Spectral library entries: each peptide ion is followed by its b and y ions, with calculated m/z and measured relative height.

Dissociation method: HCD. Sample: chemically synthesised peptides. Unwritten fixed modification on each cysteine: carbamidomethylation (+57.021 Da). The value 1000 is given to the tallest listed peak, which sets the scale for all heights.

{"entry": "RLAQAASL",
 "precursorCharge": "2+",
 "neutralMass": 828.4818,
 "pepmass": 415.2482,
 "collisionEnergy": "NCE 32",
 "peaks": {"132.102": [549, "y1"], "219.134": [665, "y2"], "235.148": [109, "b4^2"], "270.192": [37, "b2"], "270.666": [79, "b5^2"], "290.171": [13, "y3"], "306.185": [8, "b6^2"], "341.230": [125, "b3"], "349.701": [33, "b7^2"], "469.288": [589, "b4"], "540.325": [1000, "b5"], "611.362": [769, "b6"], "698.394": [319, "b7"]}}

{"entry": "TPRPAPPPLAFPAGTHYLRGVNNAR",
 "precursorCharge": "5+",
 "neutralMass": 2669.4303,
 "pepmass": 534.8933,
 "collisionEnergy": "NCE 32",
 "peaks": {"175.119": [21, "y1"], "246.156": [7, "y2"], "262.153": [57, "b5^2"], "310.679": [258, "b6^2"], "355.209": [16, "b3"], "359.206": [98, "b7^2"], "400.551": [14, "y10^3"], "407.732": [40, "b8^2"], "450.262": [14, "y8^2"], "452.262": [6, "b4"], "453.241": [17, "y12^3"], "464.274": [9, "b9^2"], "476.920": [16, "y13^3"], "499.793": [15, "b10^2"], "509.271": [306, "y14^3"], "523.299": [1000, "b5"], "531.794": [20, "y9^2"], "558.294": [63, "y15^3"], "600.323": [33, "y10^2"], "620.352": [61, "b6"], "630.332": [16, "y6"], "650.847": [16, "y11^2"], "652.018": [95, "y18^3"], "679.358": [112, "y12^2"], "684.369": [173, "y19^3"], "714.876": [124, "y13^2"], "717.404": [6, "b7"], "763.403": [799, "y14^2"], "836.937": [181, "y15^2"], "872.456": [320, "y16^2"], "928.998": [84, "y17^2"], "977.524": [26, "y18^2"], "998.578": [6, "b10"]}}

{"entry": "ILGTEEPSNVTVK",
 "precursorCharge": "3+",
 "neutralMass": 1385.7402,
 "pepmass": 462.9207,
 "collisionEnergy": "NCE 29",
 "peaks": {"147.113": [289, "y1"], "227.175": [231, "b2"], "246.181": [82, "y2"], "347.229": [287, "y3"], "372.716": [1000, "y7^2"], "446.297": [67, "y4"], "514.287": [82, "b5"], "560.340": [223, "y5"], "643.330": [89, "b6"], "647.372": [482, "y6"], "744.425": [938, "y7"], "873.468": [40, "y8"]}}

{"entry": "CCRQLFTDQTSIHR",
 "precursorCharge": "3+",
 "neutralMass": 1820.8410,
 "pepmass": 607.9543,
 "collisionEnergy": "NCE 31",
 "peaks": {"175.119": [494, "y1"], "303.118": [375, "b4^2"], "312.178": [242, "y2"], "359.660": [348, "b5^2"], "425.262": [147, "y3"], "512.294": [695, "y4"], "541.231": [123, "b8^2"], "605.228": [375, "b4"], "613.342": [1000, "y5"], "718.312": [801, "b5"], "741.400": [519, "y6"], "856.427": [501, "y7"], "865.381": [459, "b6"], "957.475": [537, "y8"], "1081.455": [150, "b8"], "1104.543": [96, "y9"]}}

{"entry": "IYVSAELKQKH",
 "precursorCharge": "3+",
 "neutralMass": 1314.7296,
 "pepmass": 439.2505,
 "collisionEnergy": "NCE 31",
 "peaks": {"156.077": [1000, "y1"], "270.666": [5, "y4^2"], "277.155": [254, "b2"], "284.172": [61, "y2"], "327.208": [60, "y5^2"], "376.223": [13, "b3"], "391.730": [46, "y6^2"], "412.230": [79, "y3"], "427.248": [184, "y7^2"], "452.761": [33, "b8^2"], "463.255": [5, "b4"], "470.764": [640, "y8^2"], "520.298": [696, "y9^2"], "540.325": [143, "y4"], "601.830": [315, "y10^2"], "653.409": [138, "y5"], "663.335": [13, "b6"], "782.452": [90, "y6"], "853.489": [105, "y7"], "904.514": [16, "b8"], "940.521": [291, "y8"], "1039.589": [14, "y9"]}}

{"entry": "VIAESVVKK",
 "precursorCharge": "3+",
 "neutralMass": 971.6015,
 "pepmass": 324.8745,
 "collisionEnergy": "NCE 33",
 "peaks": {"147.113": [898, "y1"], "213.160": [128, "b2"], "275.208": [1000, "y2"], "374.276": [451, "y3"], "473.345": [150, "y4"], "560.377": [559, "y5"], "689.419": [281, "y6"], "760.456": [289, "y7"]}}

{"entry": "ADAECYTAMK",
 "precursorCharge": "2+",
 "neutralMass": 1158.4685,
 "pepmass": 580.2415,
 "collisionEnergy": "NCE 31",
 "peaks": {"147.113": [208, "y1"], "187.071": [695, "b2"], "258.108": [289, "b3"], "278.153": [205, "y2"], "349.190": [271, "y3"], "387.170": [106, "y6^2"], "450.238": [305, "y4"], "451.691": [27, "y7^2"], "487.210": [50, "y8^2"], "547.182": [18, "b5"], "613.301": [391, "y5"], "710.245": [8, "b6"], "773.332": [1000, "y6"], "811.293": [15, "b7"], "882.330": [6, "b8"], "902.375": [468, "y7"], "973.412": [466, "y8"], "1088.439": [130, "y9"]}}